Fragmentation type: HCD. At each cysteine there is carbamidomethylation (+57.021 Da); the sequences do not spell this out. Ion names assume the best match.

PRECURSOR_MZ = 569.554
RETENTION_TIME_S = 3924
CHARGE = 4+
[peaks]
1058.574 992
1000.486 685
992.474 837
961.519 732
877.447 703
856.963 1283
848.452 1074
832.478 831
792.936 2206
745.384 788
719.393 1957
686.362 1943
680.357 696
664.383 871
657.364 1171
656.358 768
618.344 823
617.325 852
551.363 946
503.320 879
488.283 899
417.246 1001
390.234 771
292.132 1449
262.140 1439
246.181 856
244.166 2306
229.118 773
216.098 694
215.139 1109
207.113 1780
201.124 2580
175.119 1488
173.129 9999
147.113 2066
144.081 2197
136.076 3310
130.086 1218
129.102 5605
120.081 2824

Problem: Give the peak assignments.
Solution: y1 147.113; y2 262.140; y3 390.234; y4 503.320; y5 618.344; y6 719.393; y7 832.478; y8 961.519; y9 1058.574; y11++ 664.383; y13++ 792.936; y14++ 856.963; b2 201.124; y1-H2O 129.102; y1-NH3 130.086; y14-NH3++ 848.452; a2 173.129; int. IT 215.139; int. QS 216.098; int. DL 229.118; immonium F 120.081

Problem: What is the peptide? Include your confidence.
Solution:
- SLQSFQQERLPEITDLKDK	99%

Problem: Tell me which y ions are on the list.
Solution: y1, y2, y3, y4, y5, y6, y7, y8, y9, y11, y13 and y14.

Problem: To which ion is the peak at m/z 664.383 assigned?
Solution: What appears at m/z 664.383 is y11++, namely the last 11 residues (RLPEITDLKDK), charge 2+.